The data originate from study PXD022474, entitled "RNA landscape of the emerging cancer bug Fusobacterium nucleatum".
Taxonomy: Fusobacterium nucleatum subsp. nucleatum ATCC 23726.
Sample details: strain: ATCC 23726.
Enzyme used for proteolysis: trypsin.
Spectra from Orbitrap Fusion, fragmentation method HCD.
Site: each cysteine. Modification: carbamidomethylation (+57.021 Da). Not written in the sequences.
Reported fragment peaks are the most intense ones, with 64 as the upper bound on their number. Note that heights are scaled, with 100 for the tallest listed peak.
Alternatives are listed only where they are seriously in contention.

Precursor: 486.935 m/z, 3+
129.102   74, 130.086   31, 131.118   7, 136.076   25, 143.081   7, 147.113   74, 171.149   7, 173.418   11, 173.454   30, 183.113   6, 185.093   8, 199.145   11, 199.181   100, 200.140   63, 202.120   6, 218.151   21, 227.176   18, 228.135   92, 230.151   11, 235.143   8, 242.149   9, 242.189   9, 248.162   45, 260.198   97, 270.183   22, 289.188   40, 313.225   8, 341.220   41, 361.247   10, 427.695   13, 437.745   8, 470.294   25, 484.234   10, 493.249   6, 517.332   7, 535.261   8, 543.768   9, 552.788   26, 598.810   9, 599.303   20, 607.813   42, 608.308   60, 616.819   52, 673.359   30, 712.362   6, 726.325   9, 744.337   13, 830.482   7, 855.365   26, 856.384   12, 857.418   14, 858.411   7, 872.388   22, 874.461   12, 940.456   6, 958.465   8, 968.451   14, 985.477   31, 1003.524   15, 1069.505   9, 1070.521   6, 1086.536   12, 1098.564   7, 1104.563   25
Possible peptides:
  IIQTENRNELTK, probability 99%
Modified residues: none; Chemical formula: C61H107N19O22; Explained intensity: 42%; Bond coverage: 8 of 11; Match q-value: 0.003; Order taken from the database: N6-E9
Peaks accounted for:
147.113 y1
248.162 y2
361.247 y3
437.745 y7++
1003.524 y8
1104.563 y9
552.788 y9++
616.819 y10++
673.359 y11++
227.176 b2
1098.564 b9
129.102 y1-H2O
130.086 y1-NH3
230.151 y2-H2O
607.813 y10-H2O++
608.308 y10-NH3++
199.181 a2